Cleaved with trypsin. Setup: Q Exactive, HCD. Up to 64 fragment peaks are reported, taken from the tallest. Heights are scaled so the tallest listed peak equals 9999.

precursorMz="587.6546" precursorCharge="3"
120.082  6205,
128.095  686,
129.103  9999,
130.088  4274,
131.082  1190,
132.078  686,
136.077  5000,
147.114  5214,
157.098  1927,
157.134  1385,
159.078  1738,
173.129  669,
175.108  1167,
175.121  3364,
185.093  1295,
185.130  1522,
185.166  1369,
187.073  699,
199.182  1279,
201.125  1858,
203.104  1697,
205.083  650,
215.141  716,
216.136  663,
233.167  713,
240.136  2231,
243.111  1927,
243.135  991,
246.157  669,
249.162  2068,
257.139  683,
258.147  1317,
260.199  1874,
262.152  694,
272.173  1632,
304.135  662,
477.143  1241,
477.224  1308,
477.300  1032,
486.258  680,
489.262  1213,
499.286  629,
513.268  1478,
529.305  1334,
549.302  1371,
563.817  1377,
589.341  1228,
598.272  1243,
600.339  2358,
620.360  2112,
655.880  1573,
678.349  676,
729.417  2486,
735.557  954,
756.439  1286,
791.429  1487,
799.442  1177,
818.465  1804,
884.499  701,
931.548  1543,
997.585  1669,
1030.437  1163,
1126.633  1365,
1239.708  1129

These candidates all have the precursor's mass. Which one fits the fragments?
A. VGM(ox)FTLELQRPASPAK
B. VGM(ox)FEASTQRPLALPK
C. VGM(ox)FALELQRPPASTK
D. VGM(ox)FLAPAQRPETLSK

Answer: C
For the b and y ions, the match counts are 5 for A, 5 for B, 13 for C and 7 for D.

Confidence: 99%
Peak assignments: 147.114 [y1] | 600.339 [y6] | 756.439 [y7] | 884.499 [y8] | 997.585 [y9] | 1126.633 [y10] | 563.817 [y10^2] | 1239.708 [y11] | 620.360 [y11^2] | 655.880 [y12^2] | 729.417 [y13^2] | 157.098 [b2] | 304.135 [b3] | 130.088 [y1-NH3] | 486.258 [y5-NH3] | 240.136 [b3-CH4SO] | 129.103 [a2] | 131.082 [int. AS-CO] | 157.134 [int. AL-CO] | 159.078 [int. AS] | 185.130 [int. AL] | 215.141 [int. LE-CO] | 243.135 [int. LE] | 120.082 [F immonium]